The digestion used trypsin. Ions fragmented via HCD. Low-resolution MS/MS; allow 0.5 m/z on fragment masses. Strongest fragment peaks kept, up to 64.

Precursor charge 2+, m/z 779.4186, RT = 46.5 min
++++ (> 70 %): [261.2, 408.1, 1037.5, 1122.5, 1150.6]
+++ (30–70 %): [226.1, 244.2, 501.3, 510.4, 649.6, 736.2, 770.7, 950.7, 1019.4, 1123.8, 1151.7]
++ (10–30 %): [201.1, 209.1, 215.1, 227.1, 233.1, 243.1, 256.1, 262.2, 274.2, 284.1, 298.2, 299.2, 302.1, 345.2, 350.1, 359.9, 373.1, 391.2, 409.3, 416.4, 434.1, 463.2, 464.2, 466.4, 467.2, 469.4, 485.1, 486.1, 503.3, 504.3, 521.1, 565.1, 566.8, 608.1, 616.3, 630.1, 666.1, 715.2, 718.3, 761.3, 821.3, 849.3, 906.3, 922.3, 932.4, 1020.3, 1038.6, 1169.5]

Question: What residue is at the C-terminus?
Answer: Lysine (K)

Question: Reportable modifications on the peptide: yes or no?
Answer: No, there is none to report.

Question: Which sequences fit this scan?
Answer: RSIEYSLTSIFNK
Confidence in the match: almost certain, 99%

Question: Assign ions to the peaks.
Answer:
  261.2 y2
  408.1 y3
  521.1 y4
  608.1 y5
  244.2 b2
  486.1 b4
  736.2 b6
  849.3 b7
  950.7 b8
  1037.5 b9
  1150.6 b10
  243.1 y2-H2O
  391.2 y3-NH3
  503.3 y4-H2O
  226.1 b2-H2O
  718.3 b6-H2O
  932.4 b8-H2O
  649.6 b11^2 or b5
  770.7 prec-H2O^2
  409.3 y3 M+1
  1038.6 b9 M+1
  1151.7 b10 M+1

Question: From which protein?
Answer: Transcriptional regulatory protein ComA (comA, P14204), residues 183 to 195.

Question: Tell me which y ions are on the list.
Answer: y2, y3, y4 and y5.

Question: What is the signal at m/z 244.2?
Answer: The peak at m/z 244.2 is b2: the first 2 residues (RS), charge 1+.

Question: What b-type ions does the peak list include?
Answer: b2, b4, b6, b7, b8, b9 and b10.